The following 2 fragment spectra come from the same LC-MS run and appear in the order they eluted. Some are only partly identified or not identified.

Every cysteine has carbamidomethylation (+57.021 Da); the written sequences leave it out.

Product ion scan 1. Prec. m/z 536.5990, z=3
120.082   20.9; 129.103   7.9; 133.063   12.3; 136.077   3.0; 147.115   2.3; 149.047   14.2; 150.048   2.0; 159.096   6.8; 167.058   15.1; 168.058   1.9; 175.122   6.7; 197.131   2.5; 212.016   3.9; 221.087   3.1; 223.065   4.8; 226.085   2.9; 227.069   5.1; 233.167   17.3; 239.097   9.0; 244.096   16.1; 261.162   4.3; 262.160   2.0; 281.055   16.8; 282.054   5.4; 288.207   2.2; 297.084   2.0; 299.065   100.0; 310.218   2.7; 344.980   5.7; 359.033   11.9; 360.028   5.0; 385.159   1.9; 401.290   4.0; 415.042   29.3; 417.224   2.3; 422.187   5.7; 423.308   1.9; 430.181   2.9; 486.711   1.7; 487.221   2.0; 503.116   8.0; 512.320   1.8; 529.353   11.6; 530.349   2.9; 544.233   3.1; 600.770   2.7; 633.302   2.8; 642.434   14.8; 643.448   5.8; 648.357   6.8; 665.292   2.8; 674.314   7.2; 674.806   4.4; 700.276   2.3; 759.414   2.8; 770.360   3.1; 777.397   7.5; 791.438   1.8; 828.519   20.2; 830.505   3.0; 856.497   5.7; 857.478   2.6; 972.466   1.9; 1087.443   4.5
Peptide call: FIFIDSDHTDNQR, probable
Precursor mass error: +23.3 ppm
Intensity explained: 16%
Protein: Protein disulfide-isomerase (P4HB, P07237)
Order not fixed by the main ion series: F1-I2, S6-D7, T9-D10, N11-Q12
Explained peaks:
* 175.122 = y1
* 417.224 = y3
* 633.302 = y5
* 770.360 = y6
* 486.711 = y8 2+
* 1087.443 = y9
* 544.233 = y9 2+
* 600.770 = y10 2+
* 674.314 = y11 2+
* 261.162 = b2
* 665.292 = y11-H2O 2+
* 233.167 = a2
* 120.082 = imm. F

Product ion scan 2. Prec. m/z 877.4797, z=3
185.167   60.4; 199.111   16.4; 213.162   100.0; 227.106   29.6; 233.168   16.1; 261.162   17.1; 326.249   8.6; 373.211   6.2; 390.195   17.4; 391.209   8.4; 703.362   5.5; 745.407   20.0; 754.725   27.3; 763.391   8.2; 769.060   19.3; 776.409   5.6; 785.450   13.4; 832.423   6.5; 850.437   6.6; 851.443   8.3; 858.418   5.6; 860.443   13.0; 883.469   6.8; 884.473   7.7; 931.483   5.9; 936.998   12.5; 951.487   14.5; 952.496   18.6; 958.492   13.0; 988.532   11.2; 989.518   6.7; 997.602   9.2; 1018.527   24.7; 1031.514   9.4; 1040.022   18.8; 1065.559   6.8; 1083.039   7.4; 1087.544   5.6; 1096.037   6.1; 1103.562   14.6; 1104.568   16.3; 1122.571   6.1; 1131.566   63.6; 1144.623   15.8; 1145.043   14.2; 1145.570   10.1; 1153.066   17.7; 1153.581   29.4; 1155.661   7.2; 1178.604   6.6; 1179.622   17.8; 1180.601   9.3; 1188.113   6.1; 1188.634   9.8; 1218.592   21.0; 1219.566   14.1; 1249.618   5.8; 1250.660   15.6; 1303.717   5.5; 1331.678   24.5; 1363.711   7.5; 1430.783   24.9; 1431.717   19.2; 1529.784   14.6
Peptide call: VLLPEYGGTK[Carbamyl]VVLDDKDYFLFR, likely
Explained peaks:
* 745.407 = y5
* 373.211 = y5 2+
* 860.443 = y6
* 988.532 = y7
* 1103.562 = y8
* 1218.592 = y9
* 1331.678 = y10
* 1529.784 = y12
* 958.492 = y16 2+
* 1040.022 = y17 2+
* 1104.568 = y18 2+
* 1153.066 = y19 2+
* 769.060 = y19 3+
* 213.162 = b2
* 326.249 = b3
* 1031.514 = y17-NH3 2+
* 1096.037 = y18-NH3 2+
* 185.167 = a2

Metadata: The origin of the sample is Homo sapiens. The sample: strain: HK-2; material: cells; treatment: sodium oxalate. The digest was prepared with trypsin. The peptide ions were fragmented by HCD; the mass spectrometer was Q Exactive.